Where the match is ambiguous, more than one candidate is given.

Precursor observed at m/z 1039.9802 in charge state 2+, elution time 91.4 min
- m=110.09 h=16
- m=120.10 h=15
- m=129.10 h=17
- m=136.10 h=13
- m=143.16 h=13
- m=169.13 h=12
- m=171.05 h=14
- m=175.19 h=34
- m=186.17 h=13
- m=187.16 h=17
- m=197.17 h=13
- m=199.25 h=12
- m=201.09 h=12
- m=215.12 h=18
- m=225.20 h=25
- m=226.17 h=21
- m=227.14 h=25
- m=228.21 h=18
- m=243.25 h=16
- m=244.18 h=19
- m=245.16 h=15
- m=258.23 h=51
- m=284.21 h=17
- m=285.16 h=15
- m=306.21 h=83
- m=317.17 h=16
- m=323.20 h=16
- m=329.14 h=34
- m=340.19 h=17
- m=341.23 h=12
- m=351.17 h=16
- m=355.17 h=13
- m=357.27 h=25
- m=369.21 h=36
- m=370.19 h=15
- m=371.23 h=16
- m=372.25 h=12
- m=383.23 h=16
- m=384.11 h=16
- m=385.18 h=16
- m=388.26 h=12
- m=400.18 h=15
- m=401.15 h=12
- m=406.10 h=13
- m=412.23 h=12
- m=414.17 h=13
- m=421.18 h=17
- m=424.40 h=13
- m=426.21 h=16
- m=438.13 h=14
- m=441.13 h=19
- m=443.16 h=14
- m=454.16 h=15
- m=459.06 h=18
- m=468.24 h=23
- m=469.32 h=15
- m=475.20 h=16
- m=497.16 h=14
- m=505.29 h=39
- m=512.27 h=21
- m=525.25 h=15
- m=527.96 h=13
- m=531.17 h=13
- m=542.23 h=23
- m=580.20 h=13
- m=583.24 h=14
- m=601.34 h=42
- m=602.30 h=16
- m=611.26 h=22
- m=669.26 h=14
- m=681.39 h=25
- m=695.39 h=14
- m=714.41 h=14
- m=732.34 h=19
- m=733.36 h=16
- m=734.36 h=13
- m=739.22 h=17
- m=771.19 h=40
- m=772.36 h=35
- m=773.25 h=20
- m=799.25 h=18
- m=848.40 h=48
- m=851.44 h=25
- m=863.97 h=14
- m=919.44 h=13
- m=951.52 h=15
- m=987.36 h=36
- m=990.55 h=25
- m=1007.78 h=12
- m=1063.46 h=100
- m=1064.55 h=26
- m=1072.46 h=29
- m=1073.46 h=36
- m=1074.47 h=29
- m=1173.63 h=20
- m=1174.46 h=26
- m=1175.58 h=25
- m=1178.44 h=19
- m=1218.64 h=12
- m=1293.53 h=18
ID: AADVNAMLDDPDAVFIDMR, 99%
Chemical formula: C88H139N23O31S2
Calculated mass: 2077.9449 Da
Explained intensity: 23%
Bonds covered: 11 of 18
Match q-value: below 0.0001
Fragment ions:
mz,ion
120.10,imm. F
143.16,b(2)
175.19,y(1)
258.23,b(3)
306.21,y(2)
357.27,b(4)
421.18,y(3)
454.16,b(5)-NH3
525.25,b(6)-NH3
542.23,b(6)
681.39,y(5)
851.44,y(7)
1063.46,y(9)
1064.55,y(9) iso1
1293.53,y(11)

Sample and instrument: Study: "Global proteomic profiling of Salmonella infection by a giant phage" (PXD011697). Biological source: Salmonella phage SPN3US. Experimental condition: material: cells; medium: M9CA medium with glucose. The protease here was trypsin. Source instrument: Orbitrap Fusion Lumos. Fragment m/z values are accurate only to about 0.5.